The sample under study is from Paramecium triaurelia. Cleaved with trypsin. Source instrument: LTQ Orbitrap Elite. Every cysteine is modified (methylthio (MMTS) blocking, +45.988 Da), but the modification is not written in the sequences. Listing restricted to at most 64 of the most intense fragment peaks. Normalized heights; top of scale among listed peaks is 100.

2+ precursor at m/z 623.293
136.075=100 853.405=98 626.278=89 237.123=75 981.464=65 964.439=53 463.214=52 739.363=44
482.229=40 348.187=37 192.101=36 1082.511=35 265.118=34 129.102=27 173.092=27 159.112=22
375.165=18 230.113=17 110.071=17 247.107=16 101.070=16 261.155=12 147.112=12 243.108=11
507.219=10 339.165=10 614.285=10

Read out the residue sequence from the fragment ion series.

The precursor at m/z 623.293, charge 2+, has a neutral mass of 1244.571 Da.

y fragments, read from the C-terminus, starting with one water and one proton (19.018):
y1 147.112: +128.094 = K
y2 261.155: +114.043 = N
y3 348.187: +87.032 = S
y4 463.214: +115.027 = D
y5 626.278: +163.064 = Y
y6 739.363: +113.085 = L/I
y7 853.405: +114.042 = N
y8 981.464: +128.059 = Q
y9 1082.511: +101.047 = T
Last y -> MH+ (whole peptide): 163.07 = Y

b series read N-terminus first; origin at a proton (1.007):
b2 265.118: +264.111 = perhaps T + Y (order unknown)
b4 507.219: +242.101 = perhaps N + Q (order unknown)

Assigned peptide YTQNLYDSNK, theoretical mass 1244.567 Da. The mass differences alone cannot distinguish L from I.

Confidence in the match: 99%
Ion assignments:
101.070,imm Q
129.102,y1-H2O
136.075,imm Y
147.112,y1
230.113,int. TQ
237.123,a2
243.108,int. QN
247.107,b2-H2O
261.155,y2
265.118,b2
348.187,y3
375.165,b3-H2O
463.214,y4
482.229,y8-H2O 2+
507.219,b4
614.285,parent-H2O 2+
626.278,y5
739.363,y6
853.405,y7
964.439,y8-NH3
981.464,y8
1082.511,y9